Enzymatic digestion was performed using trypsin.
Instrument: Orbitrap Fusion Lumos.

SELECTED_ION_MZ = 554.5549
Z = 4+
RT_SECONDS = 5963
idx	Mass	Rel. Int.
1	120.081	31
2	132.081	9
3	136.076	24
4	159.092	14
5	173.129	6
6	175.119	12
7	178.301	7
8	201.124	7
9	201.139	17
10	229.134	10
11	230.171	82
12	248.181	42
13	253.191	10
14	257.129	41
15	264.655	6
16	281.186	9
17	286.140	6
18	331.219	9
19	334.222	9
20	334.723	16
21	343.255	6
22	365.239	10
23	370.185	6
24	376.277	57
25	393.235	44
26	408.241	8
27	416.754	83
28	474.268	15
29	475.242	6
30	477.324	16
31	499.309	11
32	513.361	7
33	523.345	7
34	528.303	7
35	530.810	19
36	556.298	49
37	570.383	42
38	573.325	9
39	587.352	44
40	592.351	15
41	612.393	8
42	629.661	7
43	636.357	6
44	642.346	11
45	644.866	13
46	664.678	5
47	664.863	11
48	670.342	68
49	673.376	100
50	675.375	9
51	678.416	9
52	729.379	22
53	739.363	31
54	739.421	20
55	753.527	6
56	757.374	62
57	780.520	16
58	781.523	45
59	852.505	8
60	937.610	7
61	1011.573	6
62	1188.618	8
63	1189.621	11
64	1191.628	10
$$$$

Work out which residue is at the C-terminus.
It is lysine (K).

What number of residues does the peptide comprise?
The peptide has 14 residues.

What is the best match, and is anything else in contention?
[+229.1629]-YYNSIGDIIDHYRK[+229.1629]
ID confidence: near certain

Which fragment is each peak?
673.376,y9^2+
416.754,y4^2+
230.171,intact tag
670.342,b3
757.374,b4
376.277,y1
556.298,b2
393.235,b1
587.352,y7^2+
739.363,b4-H2O
136.076,imm Y
729.379,a4
530.810,y6^2+
474.268,y5^2+
644.866,y8^2+
664.863,y9-NH3^2+
642.346,a3
365.239,a1
678.416,y3-NH3
408.241,y4-NH3^2+
528.303,a2
201.124,int(SI)
286.140,int(IGD)
636.357,y8-NH3^2+
173.129,int(SI-CO)

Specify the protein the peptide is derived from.
Ras GTPase-activating protein 1 (Rasa1, E9PYG6), residues 406 to 419.